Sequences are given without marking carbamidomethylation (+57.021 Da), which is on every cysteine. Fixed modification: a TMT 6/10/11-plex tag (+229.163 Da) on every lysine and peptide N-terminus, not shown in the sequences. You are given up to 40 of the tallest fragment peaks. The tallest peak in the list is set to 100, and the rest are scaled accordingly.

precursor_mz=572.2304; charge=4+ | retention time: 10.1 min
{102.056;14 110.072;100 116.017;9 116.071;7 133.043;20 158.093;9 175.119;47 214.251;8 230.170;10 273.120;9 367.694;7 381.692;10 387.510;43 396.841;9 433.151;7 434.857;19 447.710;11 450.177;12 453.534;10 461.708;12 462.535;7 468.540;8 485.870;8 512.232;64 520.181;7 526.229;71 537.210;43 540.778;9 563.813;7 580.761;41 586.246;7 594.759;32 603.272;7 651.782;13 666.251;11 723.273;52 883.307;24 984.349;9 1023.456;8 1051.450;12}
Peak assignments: y1 = 175.12, y3 = 450.18, y4 = 537.21, y5 = 666.25, y6 = 723.27, y7 = 883.31, y8 = 984.35, b4++ = 381.69, b5++ = 461.71, b6 = 1051.45, b6++ = 526.23, b7++ = 594.76, b7+++ = 396.84, b8++ = 651.78, b8+++ = 434.86, b9+++ = 468.54, y1-NH3 = 158.09, y2-NH3 = 273.12, y3-NH3 = 433.15, y4-NH3 = 520.18, b7-NH3++ = 586.25, a6 = 1023.46, Imm-E = 102.06, Imm-H = 110.07, Imm-C(cam) = 133.04, cleaved tag = 230.17
Assignment: SRCECEHNTCGESCDR
Confidence: confident, 99%
Elemental formula: C81[13C]4H137N30[15N]O35S4; Error: +1.9 ppm; Bond coverage: 11 of 15; Source protein: Laminin subunit alpha-2 (Lama2, Q60675); Organism: Mus musculus; Precursor neutral mass: 2284.892 Da; Order not fixed by the main ion series: S1-E4, C14-D15

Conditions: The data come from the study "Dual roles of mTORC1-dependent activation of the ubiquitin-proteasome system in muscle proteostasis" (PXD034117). Material from Mus musculus was analysed. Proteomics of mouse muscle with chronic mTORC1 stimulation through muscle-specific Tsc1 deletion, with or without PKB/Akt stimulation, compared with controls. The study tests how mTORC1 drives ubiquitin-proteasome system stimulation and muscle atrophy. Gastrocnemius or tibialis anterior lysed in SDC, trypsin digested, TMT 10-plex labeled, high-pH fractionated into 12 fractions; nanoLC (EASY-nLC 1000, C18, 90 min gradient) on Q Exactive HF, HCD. The sample: material: skeletal muscle. The protein sample was treated with trypsin for digestion. Measurements were performed with Q Exactive HF as the instrument.